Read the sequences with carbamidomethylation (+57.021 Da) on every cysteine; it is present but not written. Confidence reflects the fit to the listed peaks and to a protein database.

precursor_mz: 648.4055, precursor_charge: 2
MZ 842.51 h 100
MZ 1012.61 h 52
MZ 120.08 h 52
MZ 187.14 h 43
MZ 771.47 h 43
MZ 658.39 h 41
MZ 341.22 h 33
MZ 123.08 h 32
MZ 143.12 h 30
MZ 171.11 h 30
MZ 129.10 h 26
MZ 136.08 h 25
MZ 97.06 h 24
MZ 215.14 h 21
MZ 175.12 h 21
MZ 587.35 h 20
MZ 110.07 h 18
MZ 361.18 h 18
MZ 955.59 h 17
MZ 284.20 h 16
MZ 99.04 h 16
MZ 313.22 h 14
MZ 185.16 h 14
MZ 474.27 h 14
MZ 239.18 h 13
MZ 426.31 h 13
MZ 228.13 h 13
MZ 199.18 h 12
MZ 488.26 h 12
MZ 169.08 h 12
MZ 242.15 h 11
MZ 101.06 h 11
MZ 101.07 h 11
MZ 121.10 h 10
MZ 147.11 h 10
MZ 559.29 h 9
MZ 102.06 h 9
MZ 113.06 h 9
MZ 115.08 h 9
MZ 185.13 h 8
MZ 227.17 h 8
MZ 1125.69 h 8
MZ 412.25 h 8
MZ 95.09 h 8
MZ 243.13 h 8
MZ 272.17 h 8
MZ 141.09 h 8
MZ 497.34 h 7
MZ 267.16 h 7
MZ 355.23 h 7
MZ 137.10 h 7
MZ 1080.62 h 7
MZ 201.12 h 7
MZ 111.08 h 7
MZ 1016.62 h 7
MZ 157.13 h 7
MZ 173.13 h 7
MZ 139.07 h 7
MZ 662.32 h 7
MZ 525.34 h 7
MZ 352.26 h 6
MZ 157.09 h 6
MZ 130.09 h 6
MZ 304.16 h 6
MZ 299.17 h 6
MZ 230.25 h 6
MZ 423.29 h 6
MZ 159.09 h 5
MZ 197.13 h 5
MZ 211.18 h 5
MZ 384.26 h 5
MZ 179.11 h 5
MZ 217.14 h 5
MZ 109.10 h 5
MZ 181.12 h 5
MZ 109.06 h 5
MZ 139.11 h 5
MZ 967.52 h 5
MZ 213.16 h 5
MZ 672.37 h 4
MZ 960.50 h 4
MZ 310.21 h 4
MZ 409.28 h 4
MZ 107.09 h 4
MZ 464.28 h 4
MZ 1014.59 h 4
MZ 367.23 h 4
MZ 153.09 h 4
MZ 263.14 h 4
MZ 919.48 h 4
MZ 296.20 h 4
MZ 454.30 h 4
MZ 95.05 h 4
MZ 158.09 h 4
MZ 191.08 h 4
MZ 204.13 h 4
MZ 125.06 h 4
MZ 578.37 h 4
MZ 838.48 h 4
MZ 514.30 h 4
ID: GLLGIALALLGER
Confidence: 99%
PTMs: none; Molecular formula: C59H106N16O16; Calculated monoisotopic mass: 1294.7973 Da; Mass error: -0.6 ppm; Share of listed intensity explained: 42%; Backbone bonds with an ion: 11 of 12; From protein: Serum paraoxonase/arylesterase 2 (PON2, Q15165); Taxon: Homo sapiens; Precursor neutral mass: 1294.796 Da; Residues the ladder does not order: G1-L2
Ions assigned: y8 = 842.51; y10 = 1012.61; y7 = 771.47; y6 = 658.39; b4 = 341.22; a2 = 143.12; b2 = 171.11; y1 = 175.12; y5 = 587.35; y3 = 361.18; y9 = 955.59; b3 = 284.20; a4 = 313.22; y4 = 474.27; int. GIA = 242.15; imm(E) = 102.06; y11 = 1125.69; a6 = 497.34; int. LGIA = 355.23; b6 = 525.34; y2 = 304.16; b5 = 454.30; y1-NH3 = 158.09

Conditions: The sample material stems from Homo sapiens. Conditions of this sample: material: lung tissue; clinical group: lung adenocarcinoma tumor; method: nanoLC-MS/MS, Q Exactive Plus, data-dependent, label-free. Fragmentation was carried out by HCD.